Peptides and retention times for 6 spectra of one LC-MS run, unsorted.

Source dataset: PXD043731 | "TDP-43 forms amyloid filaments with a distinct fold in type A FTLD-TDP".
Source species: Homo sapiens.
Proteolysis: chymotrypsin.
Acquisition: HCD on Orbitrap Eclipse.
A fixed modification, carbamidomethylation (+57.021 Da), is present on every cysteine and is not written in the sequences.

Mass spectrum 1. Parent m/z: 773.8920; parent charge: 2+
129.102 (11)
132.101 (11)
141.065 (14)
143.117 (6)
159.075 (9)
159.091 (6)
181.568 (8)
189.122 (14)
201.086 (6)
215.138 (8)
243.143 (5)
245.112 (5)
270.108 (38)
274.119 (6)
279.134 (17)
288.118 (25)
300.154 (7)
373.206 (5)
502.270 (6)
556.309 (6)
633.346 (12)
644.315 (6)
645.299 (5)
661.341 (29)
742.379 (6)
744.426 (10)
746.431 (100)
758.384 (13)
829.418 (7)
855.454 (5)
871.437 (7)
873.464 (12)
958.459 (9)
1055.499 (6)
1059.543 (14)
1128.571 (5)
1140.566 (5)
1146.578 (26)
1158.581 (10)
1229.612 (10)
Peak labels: 132.101 [y1], 189.122 [y2], 744.426 [y7], 873.464 [y8], 1059.543 [y9], 1146.578 [y10], 159.075 [b2], 288.118 [b3], 1158.581 [b10], 1229.612 [b11], 300.154 [y3-H2O], 855.454 [y8-H2O], 1128.571 [y10-H2O], 141.065 [b2-H2O], 270.108 [b3-H2O], 1140.566 [b10-H2O], 201.086 [AE internal], 243.143 [NK internal], 274.119 [SW internal], 159.091 [Imm-W]
Candidate: GTEISWENKLAEGL
Estimated confidence: confident, 99%
Recorded at 92.1 min

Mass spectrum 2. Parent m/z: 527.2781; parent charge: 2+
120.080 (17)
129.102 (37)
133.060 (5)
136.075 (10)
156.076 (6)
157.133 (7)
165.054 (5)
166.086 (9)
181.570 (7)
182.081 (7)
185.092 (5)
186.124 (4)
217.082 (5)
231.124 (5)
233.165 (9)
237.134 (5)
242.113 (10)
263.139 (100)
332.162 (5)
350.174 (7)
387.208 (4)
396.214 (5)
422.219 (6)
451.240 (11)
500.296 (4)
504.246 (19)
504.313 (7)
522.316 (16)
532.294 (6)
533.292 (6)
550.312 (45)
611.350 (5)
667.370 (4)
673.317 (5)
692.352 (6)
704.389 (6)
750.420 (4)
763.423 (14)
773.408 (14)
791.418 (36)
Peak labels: 166.086 [y1], 263.139 [y2], 350.174 [y3], 504.246 [y5], 186.124 [b2], 451.240 [b4], 550.312 [b5], 704.389 [b7], 791.418 [b8], 396.214 [b8++], 332.162 [y3-H2O], 532.294 [b5-H2O], 533.292 [b5-NH3], 773.408 [b8-H2O], 387.208 [b8-H2O++], 522.316 [a5], 763.423 [a8], 185.092 [SP internal], 237.134 [HV internal], 242.113 [PGS internal], 422.219 [GQHV internal], 120.080 [Imm-F]
Candidate: KGQHVPGSPF
Estimated confidence: confident, 99%
Recorded at 33.4 min

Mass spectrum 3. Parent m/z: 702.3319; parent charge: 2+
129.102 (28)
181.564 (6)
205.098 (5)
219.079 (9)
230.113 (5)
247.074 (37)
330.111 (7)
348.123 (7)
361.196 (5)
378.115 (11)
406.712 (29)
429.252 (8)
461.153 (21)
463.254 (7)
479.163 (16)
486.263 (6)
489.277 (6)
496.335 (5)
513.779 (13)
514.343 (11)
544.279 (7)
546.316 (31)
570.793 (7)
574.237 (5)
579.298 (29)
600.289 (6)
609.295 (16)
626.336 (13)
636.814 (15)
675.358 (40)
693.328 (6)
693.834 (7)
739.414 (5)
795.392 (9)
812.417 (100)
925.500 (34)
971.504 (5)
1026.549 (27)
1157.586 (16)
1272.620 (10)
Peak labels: 205.098 [y1], 361.196 [y2], 546.316 [y4], 675.358 [y5], 812.417 [y6], 406.712 [y6++], 925.500 [y7], 463.254 [y7++], 1026.549 [y8], 513.779 [y8++], 1157.586 [y9], 579.298 [y9++], 1272.620 [y10], 636.814 [y10++], 247.074 [b2], 378.115 [b3], 479.163 [b4], 600.289 [b10++], 795.392 [y6-NH3], 461.153 [b4-H2O], 574.237 [b5-H2O], 219.079 [a2], 693.328 [precursor-H2O++], 330.111 [DMT-H2O internal], 348.123 [DMT internal], 693.834 [precursor-H2O++ M+1]
Candidate: MDMTIHEGKRW
Estimated confidence: confident, 99%
Recorded at 39.5 min

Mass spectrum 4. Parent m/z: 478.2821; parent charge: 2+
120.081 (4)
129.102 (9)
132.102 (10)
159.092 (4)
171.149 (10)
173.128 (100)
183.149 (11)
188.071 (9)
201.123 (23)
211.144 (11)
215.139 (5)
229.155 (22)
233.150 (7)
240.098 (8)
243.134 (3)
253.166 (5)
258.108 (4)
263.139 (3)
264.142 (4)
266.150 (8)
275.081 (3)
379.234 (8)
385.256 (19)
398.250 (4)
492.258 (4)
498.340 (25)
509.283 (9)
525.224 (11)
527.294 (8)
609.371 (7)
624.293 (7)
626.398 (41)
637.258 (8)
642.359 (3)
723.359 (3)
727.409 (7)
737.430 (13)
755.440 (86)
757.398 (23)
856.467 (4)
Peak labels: 132.102 [y1], 229.155 [y2], 385.256 [y3], 498.340 [y4], 626.398 [y5], 755.440 [y6], 201.123 [b2], 727.409 [b6], 211.144 [y2-H2O], 609.371 [y5-NH3], 737.430 [y6-H2O], 173.128 [a2], 215.139 [LE-CO internal], 240.098 [EQ-H2O internal], 243.134 [LE internal], 258.108 [EQ internal], 398.250 [QLR internal], 527.294 [EQLR internal]
Candidate: SLEQLRPL
Estimated confidence: confident, 99%
Recorded at 61.4 min

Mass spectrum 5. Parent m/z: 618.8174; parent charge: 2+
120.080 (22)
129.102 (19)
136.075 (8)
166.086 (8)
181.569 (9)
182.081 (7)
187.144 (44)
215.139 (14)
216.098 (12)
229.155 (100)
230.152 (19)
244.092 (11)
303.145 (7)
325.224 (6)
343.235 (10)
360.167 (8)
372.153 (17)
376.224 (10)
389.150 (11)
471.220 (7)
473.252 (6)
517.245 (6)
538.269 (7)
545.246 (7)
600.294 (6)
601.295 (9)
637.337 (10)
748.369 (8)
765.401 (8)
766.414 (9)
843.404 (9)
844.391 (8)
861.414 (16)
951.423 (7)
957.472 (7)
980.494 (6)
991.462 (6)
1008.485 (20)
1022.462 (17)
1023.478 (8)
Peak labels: 229.155 [y2], 376.224 [y3], 766.414 [y6], 244.092 [b2], 372.153 [b3], 471.220 [b4], 861.414 [b7], 1008.485 [b8], 843.404 [b7-H2O], 844.391 [b7-NH3], 991.462 [b8-NH3], 216.098 [a2], 538.269 [DKFF internal], 120.080 [Imm-F]
Candidate: NEQVDKFFPL
Estimated confidence: confident, 99%
Probably co-isolated: TLASDFEIGHF [z=2] - 166.086 [y1], 215.139 [b2], 303.145 [y2], 360.167 [y3], 473.252 [y4], 951.423 [y8], 1022.462 [y9]
Recorded at 95.7 min

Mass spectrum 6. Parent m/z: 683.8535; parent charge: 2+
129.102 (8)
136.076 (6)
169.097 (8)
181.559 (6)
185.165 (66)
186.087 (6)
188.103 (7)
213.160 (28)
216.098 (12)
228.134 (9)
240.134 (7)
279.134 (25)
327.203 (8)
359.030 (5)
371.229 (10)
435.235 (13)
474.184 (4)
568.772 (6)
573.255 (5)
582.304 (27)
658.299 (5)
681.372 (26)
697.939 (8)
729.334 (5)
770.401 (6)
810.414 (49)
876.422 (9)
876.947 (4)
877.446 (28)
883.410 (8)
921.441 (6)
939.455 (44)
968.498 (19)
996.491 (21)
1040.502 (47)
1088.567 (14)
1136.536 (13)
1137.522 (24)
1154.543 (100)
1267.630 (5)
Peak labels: 279.134 [y2], 435.235 [y3], 582.304 [y4], 681.372 [y5], 810.414 [y6], 939.455 [y7], 1040.502 [y8], 1154.543 [y9], 1267.630 [y10], 213.160 [b2], 327.203 [b3], 1088.567 [b9], 921.441 [y7-H2O], 1136.536 [y9-H2O], 1137.522 [y9-NH3], 568.772 [y9-H2O++], 185.165 [a2], 188.103 [NT-CO internal], 216.098 [NT internal], 228.134 [IN internal], 474.184 [NTEE internal], 136.076 [Imm-Y]
Candidate: VINTEEVFRPY
Estimated confidence: confident, 99%
Recorded at 74.4 min